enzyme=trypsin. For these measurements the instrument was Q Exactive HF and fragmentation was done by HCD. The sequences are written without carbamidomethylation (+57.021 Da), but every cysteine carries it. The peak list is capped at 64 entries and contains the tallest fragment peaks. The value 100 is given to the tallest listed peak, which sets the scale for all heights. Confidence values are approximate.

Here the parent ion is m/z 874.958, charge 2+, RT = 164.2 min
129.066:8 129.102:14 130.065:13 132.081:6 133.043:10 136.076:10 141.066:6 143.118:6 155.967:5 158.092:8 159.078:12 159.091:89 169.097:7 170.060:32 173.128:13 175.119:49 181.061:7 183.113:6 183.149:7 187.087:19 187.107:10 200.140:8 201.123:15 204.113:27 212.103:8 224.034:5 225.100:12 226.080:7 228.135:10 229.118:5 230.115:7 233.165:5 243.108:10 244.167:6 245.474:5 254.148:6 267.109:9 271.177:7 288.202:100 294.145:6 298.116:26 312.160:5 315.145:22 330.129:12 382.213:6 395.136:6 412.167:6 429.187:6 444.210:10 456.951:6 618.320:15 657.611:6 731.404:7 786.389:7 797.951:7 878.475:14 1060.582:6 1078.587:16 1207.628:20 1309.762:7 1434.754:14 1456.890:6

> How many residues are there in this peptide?
Length: 15 residues.

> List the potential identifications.
  WQNLESIFIGSADIR: very strong, 99%

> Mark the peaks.
internal SA-H2O (141.07) | y1-NH3 (158.09) | internal SA (159.08) | immonium W (159.09) | internal SI-CO (173.13) | y1 (175.12) | internal SI-H2O (183.11) | internal NL-CO (200.14) | internal SI (201.12) | internal NL (228.14) | internal DI (229.12) | internal QN (243.11) | y2-NH3 (271.18) | y2 (288.20) | b2-NH3 (298.12) | b2 (315.15) | b3 (429.19) | internal NLES (444.21) | y6 (618.32) | y7 (731.40) | y8 (878.48) | y10-H2O (1060.58) | y10 (1078.59) | y11 (1207.63) | y13 (1434.75)

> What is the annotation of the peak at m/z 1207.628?
The peak at m/z 1207.628 is y11: the last 11 residues (ESIFIGSADIR), charge 1+.

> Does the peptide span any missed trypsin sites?
No.

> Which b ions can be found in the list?
b2 and b3.

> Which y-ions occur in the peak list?
y1, y2, y6, y7, y8, y10, y11 and y13.